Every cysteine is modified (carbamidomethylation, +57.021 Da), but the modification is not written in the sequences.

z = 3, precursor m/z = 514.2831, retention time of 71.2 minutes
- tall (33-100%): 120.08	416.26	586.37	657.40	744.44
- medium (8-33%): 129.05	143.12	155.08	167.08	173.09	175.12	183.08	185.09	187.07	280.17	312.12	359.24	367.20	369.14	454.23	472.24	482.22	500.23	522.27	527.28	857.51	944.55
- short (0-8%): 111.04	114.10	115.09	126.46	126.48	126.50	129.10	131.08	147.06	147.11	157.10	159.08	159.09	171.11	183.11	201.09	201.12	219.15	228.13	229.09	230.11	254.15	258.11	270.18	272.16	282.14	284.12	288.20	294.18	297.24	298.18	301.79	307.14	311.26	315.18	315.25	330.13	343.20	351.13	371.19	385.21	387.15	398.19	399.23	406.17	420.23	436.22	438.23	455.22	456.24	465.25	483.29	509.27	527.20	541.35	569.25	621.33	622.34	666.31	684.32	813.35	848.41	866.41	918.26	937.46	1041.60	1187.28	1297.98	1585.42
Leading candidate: EAEGIPSLSAAVGALR
Conf.: 0.99
Also possible: -
Mods: none
Precursor mass error: +1.2 ppm
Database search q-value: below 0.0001
From protein: Amidohydrolase-related domain-containing protein (SMACR_09539, A0A8S9A0V4)
Species: Sordaria macrospora
Order not shown by the fragments: E1-A2, A11-V12
Peak assignments: 175.12 (y1); 288.20 (y2); 359.24 (y3); 416.26 (y4); 586.37 (y6); 657.40 (y7); 744.44 (y8); 857.51 (y9); 944.55 (y10); 1041.60 (y11); 201.09 (b2); 330.13 (b3); 387.15 (b4); 500.23 (b5); 684.32 (b7); 399.23 (y4-NH3); 183.08 (b2-H2O); 312.12 (b3-H2O); 369.14 (b4-H2O); 482.22 (b5-H2O); 666.31 (b7-H2O); 866.41 (b9-H2O); 937.46 (b10-H2O); 173.09 (a2); 472.24 (a5); 129.10 (int VG-CO); 131.08 (int SA-CO); 143.12 (int GI-CO); 157.10 (int VG); 159.08 (int SA); 167.08 (int PS-H2O); 171.11 (int GI); 183.11 (int SL-H2O); 185.09 (int PS); 187.07 (int EG); 201.12 (int SL); 228.13 (int AVG); 230.11 (int SAA); 254.15 (int LSA-H2O); 258.11 (int AEG); 272.16 (int LSA); 280.17 (int IPS-H2O); 298.18 (int IPS); 343.20 (int LSAA); 371.19 (int AEGI); 385.21 (int PSLS); 456.24 (int PSLSA); 527.28 (int PSLSAA)

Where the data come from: Material from Sordaria macrospora was analysed. Experimental condition: strain: R19027 (wild type); genotype: wild type; genome: PRJNA391581; material: mycelium; time: 7 days; medium: BMM liquid medium; method: trypsin digestion, pH 8. Digestion of the proteins employed trypsin.